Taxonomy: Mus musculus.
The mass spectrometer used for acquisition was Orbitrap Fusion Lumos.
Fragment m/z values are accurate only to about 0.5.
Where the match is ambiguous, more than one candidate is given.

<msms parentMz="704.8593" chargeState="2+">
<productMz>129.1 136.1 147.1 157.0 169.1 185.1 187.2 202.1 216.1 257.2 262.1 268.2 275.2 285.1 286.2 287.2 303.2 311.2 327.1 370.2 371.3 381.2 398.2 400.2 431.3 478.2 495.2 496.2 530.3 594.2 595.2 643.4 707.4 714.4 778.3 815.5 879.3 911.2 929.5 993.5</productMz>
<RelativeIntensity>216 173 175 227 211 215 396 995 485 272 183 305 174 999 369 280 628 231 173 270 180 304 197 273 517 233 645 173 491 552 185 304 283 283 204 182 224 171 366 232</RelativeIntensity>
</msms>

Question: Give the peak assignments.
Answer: 147.1 y1 | 381.2 y3 | 495.2 y4 | 594.2 y5 | 707.4 y6 | 778.3 y7 | 879.3 y8 | 993.5 y9 | 202.1 b2 | 303.2 b3 | 530.3 b5 | 815.5 b8 | 129.1 y1-H2O | 216.1 y2-H2O | 478.2 y4-NH3 | 185.1 b2-NH3 | 285.1 b3-H2O | 398.2 b4-H2O | 275.2 a3 | 496.2 y4 isotope | 595.2 y5 isotope

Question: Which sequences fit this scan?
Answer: {"SNTLNTAIVNM[Oxidation]SK": "99%"}

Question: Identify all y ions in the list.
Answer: y1, y3, y4, y5, y6, y7, y8 and y9.

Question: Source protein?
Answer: Catenin alpha-3 (Ctnna3, Q65CL1), residues 356 to 368.

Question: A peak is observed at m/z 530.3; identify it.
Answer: m/z 530.3 = b5; the first 5 residues (SNTLN), charge 1+.